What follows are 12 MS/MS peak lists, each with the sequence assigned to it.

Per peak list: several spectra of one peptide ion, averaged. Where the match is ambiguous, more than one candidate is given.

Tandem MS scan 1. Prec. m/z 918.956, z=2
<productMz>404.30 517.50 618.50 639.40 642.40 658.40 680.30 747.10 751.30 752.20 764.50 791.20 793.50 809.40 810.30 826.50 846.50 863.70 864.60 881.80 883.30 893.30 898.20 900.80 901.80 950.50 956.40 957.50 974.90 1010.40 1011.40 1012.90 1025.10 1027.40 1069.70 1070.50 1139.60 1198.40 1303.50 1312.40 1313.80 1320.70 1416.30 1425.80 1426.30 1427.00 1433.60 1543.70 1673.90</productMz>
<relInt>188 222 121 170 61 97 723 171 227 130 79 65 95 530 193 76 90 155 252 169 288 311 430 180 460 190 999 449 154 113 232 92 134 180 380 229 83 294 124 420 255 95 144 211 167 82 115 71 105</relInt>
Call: YTFLNELFEYLQEK (high)
Peak annotations:
y3	404.30
y4	517.50
b5	639.40
y5	680.30
b6-NH3	751.30
b6-NH3 M+1	752.20
y6-H2O	791.20
y6	809.40
y6 M+1	810.30
y7	956.40
y7 M+1	957.50
b8-H2O	1010.40
b8-NH3	1011.40
y8	1069.70
y8 M+1	1070.50
b9-H2O	1139.60
y9	1198.40
b10-NH3	1303.50
y10	1312.40
b10	1320.70
y11	1425.80
b11	1433.60
b12-H2O	1543.70
y13	1673.90

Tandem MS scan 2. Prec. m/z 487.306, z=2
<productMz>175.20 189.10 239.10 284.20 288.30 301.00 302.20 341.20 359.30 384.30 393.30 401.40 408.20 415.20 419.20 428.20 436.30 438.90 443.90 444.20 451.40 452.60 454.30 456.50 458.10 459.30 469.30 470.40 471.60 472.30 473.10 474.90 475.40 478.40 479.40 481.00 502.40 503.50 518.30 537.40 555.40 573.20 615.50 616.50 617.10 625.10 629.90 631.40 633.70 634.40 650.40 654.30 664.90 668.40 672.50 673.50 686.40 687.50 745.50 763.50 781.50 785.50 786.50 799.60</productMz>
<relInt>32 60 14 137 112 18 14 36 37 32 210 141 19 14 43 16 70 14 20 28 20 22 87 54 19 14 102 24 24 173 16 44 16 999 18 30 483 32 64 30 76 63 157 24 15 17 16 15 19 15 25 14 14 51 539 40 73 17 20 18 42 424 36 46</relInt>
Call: STLGLTLLR (high)
Peak annotations:
y1	175.20
b2	189.10
b3-H2O	284.20
y2	288.30
b4-H2O	341.20
b4	359.30
y7 2+	393.30
y3	401.40
y8 2+	443.90
b5-H2O	454.30
b5	472.30
b5 M+1	473.10
p-H2O 2+	478.40
y4	502.40
y4 M+1	503.50
b6-H2O	555.40
y5	615.50
y5 M+1	616.50
b7-H2O	668.40
y6	672.50
y6 M+1	673.50
b7	686.40
b7 M+1	687.50
b8-H2O	781.50
y7	785.50
y7 M+1	786.50
b8	799.60

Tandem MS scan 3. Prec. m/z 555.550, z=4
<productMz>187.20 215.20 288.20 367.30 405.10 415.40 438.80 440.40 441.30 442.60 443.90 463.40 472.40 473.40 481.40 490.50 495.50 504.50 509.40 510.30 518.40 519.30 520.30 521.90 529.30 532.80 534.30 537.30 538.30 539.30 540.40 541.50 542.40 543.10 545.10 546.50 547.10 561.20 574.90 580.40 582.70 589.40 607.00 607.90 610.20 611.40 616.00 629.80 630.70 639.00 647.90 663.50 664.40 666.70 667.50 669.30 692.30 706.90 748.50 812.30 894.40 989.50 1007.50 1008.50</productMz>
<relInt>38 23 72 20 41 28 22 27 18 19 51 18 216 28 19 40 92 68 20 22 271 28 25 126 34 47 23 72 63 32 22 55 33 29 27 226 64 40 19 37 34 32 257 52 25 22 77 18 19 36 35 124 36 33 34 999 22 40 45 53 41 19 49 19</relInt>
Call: TLC[+57.0215]VHLGLLLGVGGHM[+15.9949]QELR (high)
Peak annotations:
b2	215.20
y2	288.20
y8 2+	472.40
b9-H2O 2+	495.50
y9 2+	521.90
b11 2+	589.40
y11 2+	607.00
y12 2+	663.50
b13 2+	667.50
y18 3+	669.30
y5	692.30
y14 2+	748.50
b8	894.40
b9	1007.50
b9 M+1	1008.50

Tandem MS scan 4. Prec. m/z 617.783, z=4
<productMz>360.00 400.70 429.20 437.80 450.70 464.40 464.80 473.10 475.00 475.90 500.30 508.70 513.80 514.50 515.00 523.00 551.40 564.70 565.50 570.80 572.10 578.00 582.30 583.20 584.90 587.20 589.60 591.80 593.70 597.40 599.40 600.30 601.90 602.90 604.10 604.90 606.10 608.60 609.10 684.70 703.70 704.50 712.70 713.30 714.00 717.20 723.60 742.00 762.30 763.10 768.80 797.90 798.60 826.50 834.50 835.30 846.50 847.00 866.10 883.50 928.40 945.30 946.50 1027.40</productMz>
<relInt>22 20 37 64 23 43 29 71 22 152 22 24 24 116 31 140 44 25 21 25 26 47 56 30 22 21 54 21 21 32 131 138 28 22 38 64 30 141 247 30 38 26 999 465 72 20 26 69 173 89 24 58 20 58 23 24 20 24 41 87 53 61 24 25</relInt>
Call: VQM[+15.9949]QLSNGAVPNM[+15.9949]C[+57.0215]QIEHDHK (fairly high)
Peak annotations:
y11 3+	475.90
b10 2+	523.00
b5-NH3	599.40
y11 2+	712.70
y12 2+	762.30
y15 2+	883.50
b9	945.30

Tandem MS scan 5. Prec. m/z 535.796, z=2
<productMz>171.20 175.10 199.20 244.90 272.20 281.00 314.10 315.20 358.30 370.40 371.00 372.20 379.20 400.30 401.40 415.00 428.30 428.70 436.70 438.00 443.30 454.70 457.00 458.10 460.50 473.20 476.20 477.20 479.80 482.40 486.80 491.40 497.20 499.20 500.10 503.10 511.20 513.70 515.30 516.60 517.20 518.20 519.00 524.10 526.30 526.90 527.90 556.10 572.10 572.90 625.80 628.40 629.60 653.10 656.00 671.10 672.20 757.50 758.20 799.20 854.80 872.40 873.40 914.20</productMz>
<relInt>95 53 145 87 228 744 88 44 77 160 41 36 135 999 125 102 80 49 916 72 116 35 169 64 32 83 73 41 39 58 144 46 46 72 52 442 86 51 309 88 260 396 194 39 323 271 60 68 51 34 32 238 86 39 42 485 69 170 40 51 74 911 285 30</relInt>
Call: VVDELDKPR (high)
Peak annotations:
a2	171.20
y1	175.10
b2	199.20
y2	272.20
b3	314.10
y6-H2O 2+	370.40
y6 2+	379.20
y3	400.30
y3 M+1	401.40
y7 2+	436.70
b4	443.30
y4	515.30
p-H2O 2+	526.30
y5	628.40
y5 M+1	629.60
y6	757.50
y7	872.40
y7 M+1	873.40

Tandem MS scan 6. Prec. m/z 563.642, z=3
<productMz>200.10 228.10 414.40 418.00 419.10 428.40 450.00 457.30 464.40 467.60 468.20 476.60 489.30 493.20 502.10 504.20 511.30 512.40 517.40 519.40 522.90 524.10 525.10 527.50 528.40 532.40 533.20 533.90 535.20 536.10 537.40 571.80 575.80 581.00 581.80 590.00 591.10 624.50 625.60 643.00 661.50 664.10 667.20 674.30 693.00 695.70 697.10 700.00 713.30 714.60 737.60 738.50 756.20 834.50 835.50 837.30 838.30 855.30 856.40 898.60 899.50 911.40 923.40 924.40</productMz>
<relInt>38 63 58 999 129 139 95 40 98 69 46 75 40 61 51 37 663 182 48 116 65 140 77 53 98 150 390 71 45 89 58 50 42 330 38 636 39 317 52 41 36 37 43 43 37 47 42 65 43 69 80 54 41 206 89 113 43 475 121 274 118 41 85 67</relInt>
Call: SWNHTASAPLLPPGLK (high)
Peak annotations:
y4	414.40
y8 2+	418.00
b8 2+	428.40
y5	511.30
y5 M+1	512.40
y11 2+	532.40
b10 2+	533.20
b11-H2O 2+	581.00
b11 2+	590.00
y6	624.50
y6 M+1	625.60
y7	737.60
y8	834.50
y8 M+1	835.50
b8-H2O	837.30
b8-H2O M+1	838.30
b8	855.30
b8 M+1	856.40

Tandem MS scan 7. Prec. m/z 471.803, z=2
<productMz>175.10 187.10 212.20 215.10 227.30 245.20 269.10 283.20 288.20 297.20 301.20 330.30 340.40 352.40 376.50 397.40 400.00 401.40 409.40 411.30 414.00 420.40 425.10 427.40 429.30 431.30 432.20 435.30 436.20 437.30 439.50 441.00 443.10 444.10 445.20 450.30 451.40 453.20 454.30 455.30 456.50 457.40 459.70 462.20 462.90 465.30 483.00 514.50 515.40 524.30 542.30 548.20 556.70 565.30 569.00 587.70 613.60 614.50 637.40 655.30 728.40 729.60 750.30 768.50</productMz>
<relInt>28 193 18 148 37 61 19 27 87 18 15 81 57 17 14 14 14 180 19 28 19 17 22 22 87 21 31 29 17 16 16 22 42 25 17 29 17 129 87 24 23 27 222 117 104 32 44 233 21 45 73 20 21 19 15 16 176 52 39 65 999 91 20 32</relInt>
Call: TLDVLLIR (high)
Peak annotations:
y1	175.10
a2	187.10
b2	215.10
y2	288.20
b3	330.30
y3	401.40
b4-H2O	411.30
b4	429.30
p-H2O 2+	462.90
y4	514.50
y4 M+1	515.40
b5-H2O	524.30
b5	542.30
y5	613.60
y5 M+1	614.50
b6-H2O	637.40
b6	655.30
y6	728.40
y6 M+1	729.60
b7	768.50

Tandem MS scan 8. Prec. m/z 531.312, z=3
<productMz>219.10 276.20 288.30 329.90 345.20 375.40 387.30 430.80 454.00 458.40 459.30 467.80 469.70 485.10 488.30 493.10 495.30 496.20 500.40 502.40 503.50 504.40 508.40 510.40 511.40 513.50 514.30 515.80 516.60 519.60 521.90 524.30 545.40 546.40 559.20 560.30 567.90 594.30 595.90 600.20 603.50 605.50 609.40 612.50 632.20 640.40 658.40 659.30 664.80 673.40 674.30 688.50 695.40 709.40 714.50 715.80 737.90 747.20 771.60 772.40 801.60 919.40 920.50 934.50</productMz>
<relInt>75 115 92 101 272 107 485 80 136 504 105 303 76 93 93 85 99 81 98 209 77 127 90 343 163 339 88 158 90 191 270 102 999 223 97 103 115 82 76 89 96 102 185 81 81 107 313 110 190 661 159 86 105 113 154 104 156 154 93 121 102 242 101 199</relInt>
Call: VFKPLEGYLSAVIR (high)
Peak annotations:
a2	219.10
y2	288.30
y6 2+	329.90
y3	387.30
y4	458.40
y4 M+1	459.30
b8 2+	467.80
y9 2+	504.40
b9 2+	524.30
y5	545.40
y5 M+1	546.40
b10 2+	567.90
b11 2+	603.50
y11 2+	609.40
y6	658.40
y6 M+1	659.30
y12 2+	673.40
b13 2+	709.40
b6	714.50
y13 2+	747.20
b8	934.50

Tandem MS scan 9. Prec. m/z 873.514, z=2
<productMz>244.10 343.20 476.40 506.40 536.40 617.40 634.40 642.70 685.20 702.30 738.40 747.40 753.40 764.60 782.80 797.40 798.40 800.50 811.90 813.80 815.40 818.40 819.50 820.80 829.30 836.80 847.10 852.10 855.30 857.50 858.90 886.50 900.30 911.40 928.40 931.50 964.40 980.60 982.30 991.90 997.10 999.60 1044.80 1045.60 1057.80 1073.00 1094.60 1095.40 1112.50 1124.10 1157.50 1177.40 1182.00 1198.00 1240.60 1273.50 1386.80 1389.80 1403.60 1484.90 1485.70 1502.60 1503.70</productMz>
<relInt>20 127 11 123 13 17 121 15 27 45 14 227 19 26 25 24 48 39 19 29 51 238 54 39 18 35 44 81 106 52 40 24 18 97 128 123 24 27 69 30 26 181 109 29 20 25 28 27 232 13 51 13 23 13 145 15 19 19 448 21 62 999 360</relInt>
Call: VFNDLLLLAIQYVPK (high)
Peak annotations:
y2	244.10
y3	343.20
y4	506.40
y5	634.40
b6-NH3	685.20
b6	702.30
y6	747.40
b7-H2O	797.40
b7-NH3	798.40
b7	815.40
y7	818.40
y7 M+1	819.50
b8-NH3	911.40
b8	928.40
y8	931.50
b9	999.60
y9	1044.80
b10-H2O	1094.60
b10	1112.50
y10	1157.50
b11	1240.60
b12	1403.60
b13-H2O	1484.90
b13-NH3	1485.70
b13	1502.60
b13 M+1	1503.70

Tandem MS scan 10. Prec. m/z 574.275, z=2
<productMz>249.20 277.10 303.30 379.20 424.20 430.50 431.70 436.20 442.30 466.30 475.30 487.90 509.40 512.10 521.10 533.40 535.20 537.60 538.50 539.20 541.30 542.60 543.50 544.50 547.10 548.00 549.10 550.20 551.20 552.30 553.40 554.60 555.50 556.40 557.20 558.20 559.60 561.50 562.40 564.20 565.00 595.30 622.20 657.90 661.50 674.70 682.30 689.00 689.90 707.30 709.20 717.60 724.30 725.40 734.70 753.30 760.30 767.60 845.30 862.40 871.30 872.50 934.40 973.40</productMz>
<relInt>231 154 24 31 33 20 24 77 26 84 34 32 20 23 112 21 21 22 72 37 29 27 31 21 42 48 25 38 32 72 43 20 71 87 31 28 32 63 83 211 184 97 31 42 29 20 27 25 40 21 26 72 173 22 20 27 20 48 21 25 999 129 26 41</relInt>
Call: YIFEEYQR (high)
Peak annotations:
a2	249.20
b2	277.10
y2	303.30
b3	424.20
y3	466.30
b4-H2O	535.20
y4	595.30
b5	682.30
y5-NH3	707.30
y5	724.30
y5 M+1	725.40
b6	845.30
y6	871.30
b7	973.40

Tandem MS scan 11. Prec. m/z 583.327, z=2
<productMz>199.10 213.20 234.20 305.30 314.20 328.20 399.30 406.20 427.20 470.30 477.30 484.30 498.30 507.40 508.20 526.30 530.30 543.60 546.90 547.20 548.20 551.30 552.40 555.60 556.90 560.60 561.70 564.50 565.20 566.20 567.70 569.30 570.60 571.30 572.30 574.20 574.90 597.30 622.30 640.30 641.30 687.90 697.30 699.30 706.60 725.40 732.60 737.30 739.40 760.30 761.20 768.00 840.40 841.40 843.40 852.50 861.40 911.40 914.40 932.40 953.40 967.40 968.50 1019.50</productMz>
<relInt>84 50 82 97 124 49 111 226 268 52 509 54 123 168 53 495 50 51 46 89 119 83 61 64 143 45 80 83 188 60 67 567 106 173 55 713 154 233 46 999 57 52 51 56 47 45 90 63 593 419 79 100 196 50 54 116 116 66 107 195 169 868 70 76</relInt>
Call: VVDLVAYTASK (high)
Peak annotations:
b2	199.10
y2	234.20
y3	305.30
b3	314.20
a4	399.30
y4	406.20
b4	427.20
y9 2+	484.30
a5	498.30
b5	526.30
y5-H2O	551.30
y5	569.30
p-H2O 2+	574.20
b6	597.30
y6-H2O	622.30
y6	640.30
y6 M+1	641.30
y7	739.40
b7	760.30
b7 M+1	761.20
b8-H2O	843.40
y8	852.50
b8	861.40
b9-H2O	914.40
b9	932.40
y9	967.40
y9 M+1	968.50
b10	1019.50

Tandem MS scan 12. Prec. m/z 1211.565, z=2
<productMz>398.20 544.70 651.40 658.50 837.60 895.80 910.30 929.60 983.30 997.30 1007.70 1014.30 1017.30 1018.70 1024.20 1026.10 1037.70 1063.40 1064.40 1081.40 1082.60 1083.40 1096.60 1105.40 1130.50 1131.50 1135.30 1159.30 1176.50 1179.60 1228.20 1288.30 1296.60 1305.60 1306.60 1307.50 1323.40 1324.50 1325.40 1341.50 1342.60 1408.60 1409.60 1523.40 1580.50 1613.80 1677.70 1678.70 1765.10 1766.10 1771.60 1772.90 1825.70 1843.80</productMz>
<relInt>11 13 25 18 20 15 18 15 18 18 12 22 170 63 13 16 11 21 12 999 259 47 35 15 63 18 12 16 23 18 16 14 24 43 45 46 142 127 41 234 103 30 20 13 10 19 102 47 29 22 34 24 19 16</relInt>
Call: WIDENSPGDTLIPM[+15.9949]SVAFEER (high)
Peak annotations:
y5	651.40
b9-NH3	997.30
b9	1014.30
y9-H2O	1063.40
y9	1081.40
y9 M+1	1082.60
y10-H2O	1176.50
y11	1307.50
b12-H2O	1323.40
b12	1341.50
b12 M+1	1342.60
y12	1408.60
y12 M+1	1409.60
y15	1677.70
y15 M+1	1678.70
b16	1771.60

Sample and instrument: The sample was sourced from Schizosaccharomyces pombe. Dissociation method: CID. Fragments were measured at unit resolution, so match them within 0.5 m/z.